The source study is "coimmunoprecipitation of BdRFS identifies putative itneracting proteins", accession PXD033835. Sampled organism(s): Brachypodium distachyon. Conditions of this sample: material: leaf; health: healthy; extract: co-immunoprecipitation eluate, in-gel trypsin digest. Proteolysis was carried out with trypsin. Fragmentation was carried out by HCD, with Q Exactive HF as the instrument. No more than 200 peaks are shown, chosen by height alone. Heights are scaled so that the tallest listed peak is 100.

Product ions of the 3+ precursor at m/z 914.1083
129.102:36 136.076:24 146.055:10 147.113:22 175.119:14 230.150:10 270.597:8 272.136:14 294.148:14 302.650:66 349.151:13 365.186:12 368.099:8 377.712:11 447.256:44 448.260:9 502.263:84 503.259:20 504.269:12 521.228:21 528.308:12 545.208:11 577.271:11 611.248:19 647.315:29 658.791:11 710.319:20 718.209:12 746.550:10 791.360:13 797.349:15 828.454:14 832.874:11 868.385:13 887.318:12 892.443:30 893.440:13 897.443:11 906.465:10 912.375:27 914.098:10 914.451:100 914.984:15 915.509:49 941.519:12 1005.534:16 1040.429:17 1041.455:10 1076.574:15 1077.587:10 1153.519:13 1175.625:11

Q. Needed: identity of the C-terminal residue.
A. K (lysine).

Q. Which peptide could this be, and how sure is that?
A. RDHSDVSN[Deamidated]QLYANYAIGKDVQAM[Oxidation]K (fairly confident, 90%); alternatively RDHSDVSNQ[Deamidated]LYANYAIGKDVQAM[Oxidation]K (doubtful, 5%)
The doubt is over which residue is modified.

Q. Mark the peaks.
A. 129.102 y1-H2O, 892.443 y8, 912.375 b8, 136.076 Y immonium, 147.113 y1, 710.319 b6, 611.248 b5, 1040.429 b9, 1005.534 y9, 1076.574 y10, 797.349 b7, 294.148 y2, 272.136 b2, 828.454 y8-CH4SO, 893.440 y8 M+1, 868.385 b15 2+, 1153.519 b10, 349.151 YAN internal, 365.186 y3, 528.308 y5-CH4SO, 832.874 b14 2+, 577.271 b10 2+, 658.791 b11 2+, 914.098 parent 3+, 1077.587 y10 M+1, 906.465 y16-NH3 2+, 230.150 y2-CH4SO

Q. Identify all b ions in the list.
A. b2, b5, b6, b7, b8, b9, b10, b11, b14 and b15.

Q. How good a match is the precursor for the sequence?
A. That is an error of +3.9 ppm, since the calculated m/z is 914.1047.